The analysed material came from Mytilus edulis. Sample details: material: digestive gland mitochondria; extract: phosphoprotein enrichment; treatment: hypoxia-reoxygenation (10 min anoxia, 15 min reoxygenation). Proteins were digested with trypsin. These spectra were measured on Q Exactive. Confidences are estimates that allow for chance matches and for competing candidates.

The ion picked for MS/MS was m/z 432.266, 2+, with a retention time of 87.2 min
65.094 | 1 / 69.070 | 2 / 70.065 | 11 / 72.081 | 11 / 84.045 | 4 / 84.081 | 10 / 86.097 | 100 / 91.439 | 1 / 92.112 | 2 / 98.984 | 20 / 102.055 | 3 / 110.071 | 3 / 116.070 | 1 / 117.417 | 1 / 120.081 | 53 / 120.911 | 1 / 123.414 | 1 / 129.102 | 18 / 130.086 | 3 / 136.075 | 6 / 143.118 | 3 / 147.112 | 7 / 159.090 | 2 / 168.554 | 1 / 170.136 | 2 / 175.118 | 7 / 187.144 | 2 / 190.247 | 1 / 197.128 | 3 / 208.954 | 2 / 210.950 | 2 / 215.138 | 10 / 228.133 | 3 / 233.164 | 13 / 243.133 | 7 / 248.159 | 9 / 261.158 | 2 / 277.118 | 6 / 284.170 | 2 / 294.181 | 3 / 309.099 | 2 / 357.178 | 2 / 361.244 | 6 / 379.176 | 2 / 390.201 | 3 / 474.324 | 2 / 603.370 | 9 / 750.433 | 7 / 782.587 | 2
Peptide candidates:
  LFEIITK (0.50)
  LFELLTK (0.50)
Precursor neutral mass: 862.517 Da
Peak identities (first sequence): E-H2O immonium at 84.05 | K-NH3 immonium at 84.08 | L/I immonium at 86.10 | E immonium at 102.06 | F immonium at 120.08 | y1-H2O at 129.10 | y1-NH3 at 130.09 | y1 at 147.11 | int IT-CO at 187.14 | int IT-H2O at 197.13 | int IT at 215.14 | a2 at 233.16 | int EI at 243.13 | y2 at 248.16 | b2 at 261.16 | int FE at 277.12 | y3 at 361.24 | b3 at 390.20 | y4 at 474.32 | y5 at 603.37 | y6 at 750.43